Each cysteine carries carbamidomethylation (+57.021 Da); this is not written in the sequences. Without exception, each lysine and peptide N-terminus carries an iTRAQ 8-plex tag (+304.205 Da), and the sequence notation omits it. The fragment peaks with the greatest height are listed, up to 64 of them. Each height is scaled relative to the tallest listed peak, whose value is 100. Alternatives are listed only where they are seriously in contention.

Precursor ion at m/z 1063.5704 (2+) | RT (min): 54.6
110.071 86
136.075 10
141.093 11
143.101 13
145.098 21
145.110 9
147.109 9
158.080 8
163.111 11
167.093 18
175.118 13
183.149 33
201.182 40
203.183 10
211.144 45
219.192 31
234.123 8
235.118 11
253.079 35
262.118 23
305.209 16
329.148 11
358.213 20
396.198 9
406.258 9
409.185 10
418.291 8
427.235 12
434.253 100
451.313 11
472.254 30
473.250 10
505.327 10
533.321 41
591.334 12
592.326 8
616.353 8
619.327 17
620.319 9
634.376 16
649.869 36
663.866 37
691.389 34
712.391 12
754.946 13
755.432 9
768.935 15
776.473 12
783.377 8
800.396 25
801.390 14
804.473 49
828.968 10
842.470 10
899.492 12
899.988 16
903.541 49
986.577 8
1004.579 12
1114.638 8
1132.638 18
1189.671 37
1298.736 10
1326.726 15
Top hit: EVTGLVTQGHPLFNFY
Match confidence: 99%
Formula: C93[13C]7H148N23[15N]O27; Calculated mass: 2125.1151 Da; Precursor error: +5.2 ppm; Bonds covered: 14 of 15; Termini: one end was not made by the enzyme; Order taken from the database: F15-Y16
Peaks accounted for:
110.071 86 imm. H
136.075 10 imm. Y
141.093 11 unknown
143.101 13 unknown
145.098 21 unknown
145.110 9 unknown
147.109 9 unknown
158.080 8 unknown
163.111 11 unknown
167.093 18 unknown
175.118 13 unknown
183.149 33 internal PL-CO
201.182 40 unknown
203.183 10 unknown
211.144 45 internal PL
219.192 31 unknown
234.123 8 internal FN-CO
235.118 11 internal HP
253.079 35 unknown
262.118 23 internal FN
305.209 16 whole tag
329.148 11 y2
358.213 20 internal PLF
396.198 9 unknown
406.258 9 a1
409.185 10 internal FNF
418.291 8 unknown
427.235 12 unknown
434.253 100 b1
451.313 11 unknown
472.254 30 internal PLFN
473.250 10 unknown
505.327 10 a2
533.321 41 b2
591.334 12 unknown
592.326 8 unknown
616.353 8 b3-H2O
619.327 17 unknown
620.319 9 unknown
634.376 16 b3
649.869 36 unknown
663.866 37 b10^2
691.389 34 b4
712.391 12 b11^2
754.946 13 unknown
755.432 9 unknown
768.935 15 b12^2
776.473 12 a5
783.377 8 unknown
800.396 25 y6
801.390 14 unknown
804.473 49 b5
828.968 10 unknown
842.470 10 b13^2
899.492 12 b14^2
899.988 16 b14^2 13C
903.541 49 b6
986.577 8 b7-H2O
1004.579 12 b7
1114.638 8 b8-H2O
1132.638 18 b8
1189.671 37 b9
1298.736 10 a10
1326.726 15 b10

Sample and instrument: The origin of the sample is Penaeus vannamei. Sample details: material: hepatopancreas; treatment: white spot syndrome virus infection; time: 12 h post infection. Digestion protease: trypsin. What were the spectra measured on? Q Exactive HF.